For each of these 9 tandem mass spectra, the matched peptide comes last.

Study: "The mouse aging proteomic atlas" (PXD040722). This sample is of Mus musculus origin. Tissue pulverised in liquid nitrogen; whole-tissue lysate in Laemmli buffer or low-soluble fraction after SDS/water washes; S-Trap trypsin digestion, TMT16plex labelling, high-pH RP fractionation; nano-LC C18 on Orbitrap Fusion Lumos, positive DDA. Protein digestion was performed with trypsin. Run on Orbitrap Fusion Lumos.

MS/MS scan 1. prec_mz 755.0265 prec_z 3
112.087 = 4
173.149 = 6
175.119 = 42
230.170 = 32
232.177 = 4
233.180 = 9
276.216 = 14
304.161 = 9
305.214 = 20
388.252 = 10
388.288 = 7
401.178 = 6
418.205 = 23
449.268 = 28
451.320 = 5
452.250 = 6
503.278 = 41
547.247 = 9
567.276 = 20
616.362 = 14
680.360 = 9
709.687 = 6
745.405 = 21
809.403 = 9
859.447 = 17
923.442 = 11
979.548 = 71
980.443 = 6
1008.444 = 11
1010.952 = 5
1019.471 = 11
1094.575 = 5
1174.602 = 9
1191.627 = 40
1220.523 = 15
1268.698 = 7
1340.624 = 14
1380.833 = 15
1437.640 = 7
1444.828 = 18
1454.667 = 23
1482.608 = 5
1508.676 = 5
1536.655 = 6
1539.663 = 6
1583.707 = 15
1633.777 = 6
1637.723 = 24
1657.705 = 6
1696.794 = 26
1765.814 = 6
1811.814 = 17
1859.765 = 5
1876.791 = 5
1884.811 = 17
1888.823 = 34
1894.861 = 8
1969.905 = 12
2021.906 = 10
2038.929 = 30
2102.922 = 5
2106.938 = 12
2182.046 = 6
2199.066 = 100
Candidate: [+304.2071]-M[+15.9949]DLENC[+45.9877]PDK[+304.2071]ENER (fairly confident, 90%)
Taxon: Mus musculus
Annotated peaks:
mz,ion
112.087,imm. R-NH3
175.119,y1
304.161,y2
305.214,whole tag
401.178,y3-NH3
418.205,y3
452.250,b1
503.278,b2-CH4SO
547.247,y4
567.276,b2
616.362,b3-CH4SO
680.360,b3
745.405,b4-CH4SO
809.403,b4
859.447,b5-CH4SO
923.442,b5
979.548,y5
1008.444,b6-CH4SO
1094.575,y6
1174.602,y7-NH3
1191.627,y7
1220.523,b8-CH4SO
1340.624,y8
1437.640,y9-NH3
1454.667,y9
1583.707,y10
1696.794,y11
1811.814,y12

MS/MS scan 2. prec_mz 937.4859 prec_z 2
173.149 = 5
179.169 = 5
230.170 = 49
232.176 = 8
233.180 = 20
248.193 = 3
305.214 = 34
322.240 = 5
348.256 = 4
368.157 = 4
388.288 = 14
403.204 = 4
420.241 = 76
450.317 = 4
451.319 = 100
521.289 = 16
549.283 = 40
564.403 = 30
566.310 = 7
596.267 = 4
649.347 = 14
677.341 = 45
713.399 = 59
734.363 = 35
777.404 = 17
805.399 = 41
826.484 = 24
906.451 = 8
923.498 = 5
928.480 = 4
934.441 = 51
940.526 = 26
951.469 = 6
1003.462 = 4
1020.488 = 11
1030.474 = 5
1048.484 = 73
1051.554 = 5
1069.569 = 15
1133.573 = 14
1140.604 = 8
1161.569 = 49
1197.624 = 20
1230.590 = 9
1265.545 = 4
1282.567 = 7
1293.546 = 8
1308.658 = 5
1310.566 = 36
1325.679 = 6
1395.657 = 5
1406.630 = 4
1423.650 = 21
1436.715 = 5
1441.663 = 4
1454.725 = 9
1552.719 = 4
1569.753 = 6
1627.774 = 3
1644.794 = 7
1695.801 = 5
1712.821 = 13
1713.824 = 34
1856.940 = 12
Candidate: [+304.2071]-DEQGAENLC[+45.9877]IK[+304.2071] (fairly confident, 90%)
Taxon: Mus musculus
Annotated peaks:
mz,ion
305.214,whole tag
420.241,b1
451.319,y1
521.289,a2
549.283,b2
564.403,y2
649.347,a3
677.341,b3
713.399,y3
734.363,b4
777.404,a5
805.399,b5
826.484,y4
906.451,a6
923.498,y5-NH3
928.480,prec-H2O²⁺
934.441,b6
940.526,y5
1020.488,a7
1030.474,b7-H2O
1048.484,b7
1051.554,y6-H2O
1069.569,y6
1133.573,a8
1140.604,y7
1161.569,b8
1197.624,y8
1282.567,a9
1293.546,b9-NH3
1308.658,y9-NH3
1310.566,b9
1325.679,y9
1395.657,a10
1406.630,b10-NH3
1423.650,b10
1436.715,y10-H2O
1454.725,y10

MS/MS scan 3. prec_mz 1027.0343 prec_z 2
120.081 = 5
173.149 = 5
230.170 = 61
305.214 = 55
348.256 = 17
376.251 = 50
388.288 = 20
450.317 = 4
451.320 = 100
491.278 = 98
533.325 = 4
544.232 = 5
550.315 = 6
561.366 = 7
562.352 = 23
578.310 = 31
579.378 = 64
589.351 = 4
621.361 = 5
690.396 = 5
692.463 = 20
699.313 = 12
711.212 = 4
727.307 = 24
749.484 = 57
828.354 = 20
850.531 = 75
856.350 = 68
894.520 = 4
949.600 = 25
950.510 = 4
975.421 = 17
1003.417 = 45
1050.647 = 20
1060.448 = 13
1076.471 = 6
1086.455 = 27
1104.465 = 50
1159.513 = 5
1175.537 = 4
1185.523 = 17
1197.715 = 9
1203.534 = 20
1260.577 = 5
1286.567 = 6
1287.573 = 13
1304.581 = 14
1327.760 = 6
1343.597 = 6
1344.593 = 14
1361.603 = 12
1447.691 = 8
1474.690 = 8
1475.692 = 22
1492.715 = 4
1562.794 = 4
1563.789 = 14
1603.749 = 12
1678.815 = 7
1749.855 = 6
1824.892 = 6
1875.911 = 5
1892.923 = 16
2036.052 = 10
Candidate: [+304.2071]-ADSC[+45.9877]EFTVTGLQK[+304.2071] (fairly confident, 90%)
Taxon: Mus musculus
Annotated peaks:
mz,ion
120.081,imm. F
305.214,whole tag
348.256,a1
376.251,b1
451.320,y1
491.278,b2
550.315,a3
561.366,y2-H2O
562.352,y2-NH3
578.310,b3
579.378,y2
692.463,y3
699.313,a4
727.307,b4
749.484,y4
828.354,a5
850.531,y5
856.350,b5
949.600,y6
975.421,a6
1003.417,b6
1050.647,y7
1076.471,a7
1086.455,b7-H2O
1104.465,b7
1175.537,a8
1185.523,b8-H2O
1197.715,y8
1203.534,b8
1286.567,b9-H2O
1304.581,b9
1343.597,b10-H2O
1361.603,b10
1474.690,b11
1562.794,y11

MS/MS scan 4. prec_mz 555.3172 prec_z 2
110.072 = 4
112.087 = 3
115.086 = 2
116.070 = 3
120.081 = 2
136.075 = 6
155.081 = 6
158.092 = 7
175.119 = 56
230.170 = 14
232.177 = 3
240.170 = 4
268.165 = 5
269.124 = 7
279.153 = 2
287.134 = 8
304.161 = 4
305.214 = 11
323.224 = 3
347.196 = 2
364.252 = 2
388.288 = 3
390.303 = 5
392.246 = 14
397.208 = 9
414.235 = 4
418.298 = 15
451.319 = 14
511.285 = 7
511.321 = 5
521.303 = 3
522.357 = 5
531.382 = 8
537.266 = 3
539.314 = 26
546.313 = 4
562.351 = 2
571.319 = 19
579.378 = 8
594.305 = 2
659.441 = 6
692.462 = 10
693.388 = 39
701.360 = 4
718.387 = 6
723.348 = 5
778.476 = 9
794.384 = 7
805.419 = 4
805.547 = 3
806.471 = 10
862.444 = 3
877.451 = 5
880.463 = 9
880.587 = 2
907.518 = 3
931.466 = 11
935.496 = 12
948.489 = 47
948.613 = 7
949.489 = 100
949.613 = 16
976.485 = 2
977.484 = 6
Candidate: [TMTpro]-SFPGIER (confident, 98%)
Calculated monoisotopic mass: 1108.6201 Da | Cleavages seen: 5 of 6 | Taxon: Mus musculus
Annotated peaks:
mz,ion
112.087,imm. R-NH3
120.081,imm. F
158.092,y1-NH3
175.119,y1
268.165,internal PGI
287.134,y2-NH3
304.161,y2
305.214,whole tag
364.252,a1
392.246,b1
397.208,internal PGIE
511.321,a2
521.303,b2-H2O
539.314,b2
546.313,prec-H2O²⁺
571.319,y5
693.388,b4
701.360,y6-NH3
718.387,y6
778.476,a5
806.471,b5

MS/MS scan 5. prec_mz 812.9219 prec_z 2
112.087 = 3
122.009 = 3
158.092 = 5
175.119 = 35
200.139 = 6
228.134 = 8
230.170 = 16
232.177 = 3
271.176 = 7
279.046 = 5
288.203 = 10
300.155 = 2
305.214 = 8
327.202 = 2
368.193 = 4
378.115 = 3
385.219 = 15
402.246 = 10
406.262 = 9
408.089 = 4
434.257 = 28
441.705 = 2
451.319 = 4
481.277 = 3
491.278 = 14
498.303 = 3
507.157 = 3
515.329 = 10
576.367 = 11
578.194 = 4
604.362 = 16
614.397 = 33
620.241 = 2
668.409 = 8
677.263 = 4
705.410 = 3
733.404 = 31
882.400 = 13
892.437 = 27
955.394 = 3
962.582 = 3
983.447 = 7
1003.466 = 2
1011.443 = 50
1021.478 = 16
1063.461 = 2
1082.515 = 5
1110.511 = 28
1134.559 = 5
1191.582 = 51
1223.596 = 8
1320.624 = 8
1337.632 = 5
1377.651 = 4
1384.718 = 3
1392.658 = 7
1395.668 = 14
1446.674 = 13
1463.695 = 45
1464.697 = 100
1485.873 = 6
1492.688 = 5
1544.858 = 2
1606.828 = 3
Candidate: [+304.2071]-EGIEC[+45.9877]EVINLR (fairly confident, 90%)
Taxon: Mus musculus
Annotated peaks:
mz,ion
112.087,imm. R-NH3
158.092,y1-NH3
175.119,y1
200.139,internal IN-CO
228.134,internal IN
271.176,y2-NH3
279.046,internal EC[+45.9877]
288.203,y2
300.155,internal GIE
305.214,whole tag
327.202,internal VIN
378.115,internal C[+45.9877]EV
385.219,y3-NH3
402.246,y3
406.262,a1
408.089,internal EC[+45.9877]E
434.257,b1
491.278,b2
498.303,y4-NH3
507.157,internal EC[+45.9877]EV
515.329,y4
576.367,a3
604.362,b3
614.397,y5
705.410,a4
733.404,b4
882.400,b5
892.437,y7
983.447,a6
1003.466,y8-H2O
1011.443,b6
1021.478,y8
1082.515,a7
1110.511,b7
1134.559,y9
1191.582,y10
1223.596,b8
1337.632,b9

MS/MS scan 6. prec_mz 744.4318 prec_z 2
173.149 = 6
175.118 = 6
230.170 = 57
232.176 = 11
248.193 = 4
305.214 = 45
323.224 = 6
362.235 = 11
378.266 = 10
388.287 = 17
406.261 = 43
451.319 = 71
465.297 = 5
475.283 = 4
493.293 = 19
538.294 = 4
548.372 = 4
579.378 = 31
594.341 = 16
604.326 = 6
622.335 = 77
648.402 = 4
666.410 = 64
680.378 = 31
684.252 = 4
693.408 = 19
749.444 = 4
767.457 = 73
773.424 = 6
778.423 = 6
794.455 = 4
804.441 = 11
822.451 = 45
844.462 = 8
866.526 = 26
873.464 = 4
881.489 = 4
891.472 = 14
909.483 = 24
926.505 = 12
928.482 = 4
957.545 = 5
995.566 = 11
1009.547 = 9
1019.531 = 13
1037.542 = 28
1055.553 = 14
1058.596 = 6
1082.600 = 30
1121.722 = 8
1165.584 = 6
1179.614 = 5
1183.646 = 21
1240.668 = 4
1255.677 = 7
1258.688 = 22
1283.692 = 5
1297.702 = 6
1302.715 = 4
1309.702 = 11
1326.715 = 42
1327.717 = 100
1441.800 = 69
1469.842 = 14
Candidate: [TMTpro]-TSEVTSQK[TMTpro] (confident, 99%)
Calculated monoisotopic mass: 1486.8488 Da | Cleavages seen: 7 of 7
Annotated peaks:
mz,ion
305.214,whole tag
378.266,a1
406.261,b1
451.319,y1
465.297,a2
475.283,b2-H2O
493.293,b2
579.378,y2
594.341,a3
604.326,b3-H2O
622.335,b3
648.402,y3-H2O
666.410,y3
749.444,y4-H2O
767.457,y4
794.455,a5
804.441,b5-H2O
822.451,b5
866.526,y5
881.489,a6
891.472,b6-H2O
909.483,b6
995.566,y6
1009.547,a7
1019.531,b7-H2O
1037.542,b7
1082.600,y7

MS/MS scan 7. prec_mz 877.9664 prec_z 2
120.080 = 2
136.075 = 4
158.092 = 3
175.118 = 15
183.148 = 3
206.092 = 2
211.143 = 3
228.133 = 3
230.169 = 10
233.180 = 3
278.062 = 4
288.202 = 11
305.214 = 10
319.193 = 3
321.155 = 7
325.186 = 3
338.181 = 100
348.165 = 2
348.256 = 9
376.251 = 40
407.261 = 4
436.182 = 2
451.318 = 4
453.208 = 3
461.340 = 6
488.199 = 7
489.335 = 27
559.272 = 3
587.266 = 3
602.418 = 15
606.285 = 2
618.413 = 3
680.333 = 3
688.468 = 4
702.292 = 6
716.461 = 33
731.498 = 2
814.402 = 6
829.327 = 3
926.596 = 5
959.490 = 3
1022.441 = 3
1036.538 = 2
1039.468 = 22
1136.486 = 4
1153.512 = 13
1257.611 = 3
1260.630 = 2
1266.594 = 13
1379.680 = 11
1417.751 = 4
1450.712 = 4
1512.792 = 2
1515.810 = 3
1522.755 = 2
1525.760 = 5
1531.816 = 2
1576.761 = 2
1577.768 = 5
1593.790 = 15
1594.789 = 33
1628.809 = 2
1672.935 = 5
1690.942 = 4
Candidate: [+304.2071]-AILNPLC[+45.9877]QVDYR (fairly confident, 90%)
Taxon: Mus musculus
Annotated peaks:
mz,ion
136.075,imm. Y
158.092,y1-NH3
175.118,y1
183.148,internal PL-CO
211.143,internal PL
228.133,internal LN
278.062,internal C[+45.9877]Q
305.214,whole tag
321.155,y2-NH3
325.186,internal LNP
338.181,y2
348.256,a1
376.251,b1
436.182,y3-NH3
453.208,y3
461.340,a2
488.199,internal PLC[+45.9877]Q
489.335,b2
587.266,internal PLC[+45.9877]QV
602.418,b3
680.333,y5
688.468,a4
702.292,internal PLC[+45.9877]QVD
716.461,b4
829.327,y6
926.596,b6
1022.441,y8-NH3
1039.468,y8
1136.486,y9-NH3
1153.512,y9
1266.594,y10
1379.680,y11
1417.751,b10

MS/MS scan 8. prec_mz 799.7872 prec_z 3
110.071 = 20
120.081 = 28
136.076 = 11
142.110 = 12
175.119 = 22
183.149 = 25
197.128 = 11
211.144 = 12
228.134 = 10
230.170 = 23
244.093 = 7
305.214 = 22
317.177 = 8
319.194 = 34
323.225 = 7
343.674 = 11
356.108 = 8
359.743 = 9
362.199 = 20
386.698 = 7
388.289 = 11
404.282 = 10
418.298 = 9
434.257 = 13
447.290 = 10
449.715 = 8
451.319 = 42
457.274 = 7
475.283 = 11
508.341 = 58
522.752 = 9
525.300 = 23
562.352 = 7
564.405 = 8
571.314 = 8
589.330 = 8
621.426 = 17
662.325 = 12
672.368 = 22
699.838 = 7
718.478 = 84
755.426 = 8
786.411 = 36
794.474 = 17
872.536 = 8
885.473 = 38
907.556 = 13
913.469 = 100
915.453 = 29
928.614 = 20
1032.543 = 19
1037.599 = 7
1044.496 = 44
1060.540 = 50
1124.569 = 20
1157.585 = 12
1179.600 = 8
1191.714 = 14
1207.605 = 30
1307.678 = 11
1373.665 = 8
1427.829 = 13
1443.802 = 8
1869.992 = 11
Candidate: [TMTpro]-EHDNLFFVYPIPLGK[TMTpro] (confident, 99%)
Calculated monoisotopic mass: 2396.3389 Da | Cleavages seen: 11 of 14 | Taxon: Mus musculus
Annotated peaks:
mz,ion
110.071,imm. H
120.081,imm. F
136.076,imm. Y
183.149,internal PI-CO
211.144,internal PI
228.134,internal NL
305.214,whole tag
343.674,b3²⁺
359.743,y4²⁺
434.257,b1
451.319,y1
508.341,y2
571.314,b2
621.426,y3
718.478,y4
885.473,a5
913.469,b5
928.614,y6
1032.543,a6
1060.540,b6
1207.605,b7

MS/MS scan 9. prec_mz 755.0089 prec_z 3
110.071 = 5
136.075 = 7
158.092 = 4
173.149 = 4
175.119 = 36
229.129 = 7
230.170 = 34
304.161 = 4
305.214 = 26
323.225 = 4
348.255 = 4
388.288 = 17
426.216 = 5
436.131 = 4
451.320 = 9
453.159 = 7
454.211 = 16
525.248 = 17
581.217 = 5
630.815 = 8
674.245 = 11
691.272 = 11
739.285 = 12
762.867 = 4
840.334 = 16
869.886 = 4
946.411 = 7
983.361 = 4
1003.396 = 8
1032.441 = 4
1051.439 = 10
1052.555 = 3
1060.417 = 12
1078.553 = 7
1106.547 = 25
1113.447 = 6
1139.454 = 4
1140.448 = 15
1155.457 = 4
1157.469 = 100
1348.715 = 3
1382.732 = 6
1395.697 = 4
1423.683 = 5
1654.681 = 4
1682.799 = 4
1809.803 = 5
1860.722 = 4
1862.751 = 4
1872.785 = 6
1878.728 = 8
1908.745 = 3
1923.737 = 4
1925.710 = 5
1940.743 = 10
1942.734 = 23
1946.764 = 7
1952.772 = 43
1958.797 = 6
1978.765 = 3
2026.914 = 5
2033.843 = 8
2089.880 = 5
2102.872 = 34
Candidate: [+304.2071]-C[+45.9877]AC[+45.9877]K[+304.2071]PGYTGTQC[+45.9877]ER (fairly confident, 90%)
Taxon: Mus musculus
Annotated peaks:
mz,ion
136.075,imm. Y
158.092,y1-NH3
175.119,y1
304.161,y2
305.214,whole tag
426.216,a1
436.131,y3-NH3
453.159,y3
454.211,b1
525.248,b2
581.217,y4
630.815,b6²⁺
674.245,b3
739.285,y6
762.867,b8²⁺
840.334,y7
869.886,y12²⁺
1003.396,y8
1060.417,y9
1078.553,a4
1106.547,b4
1139.454,y10-H2O
1140.448,y10-NH3
1157.469,y10
1395.697,a7
1423.683,b7
1682.799,b10
1809.803,y13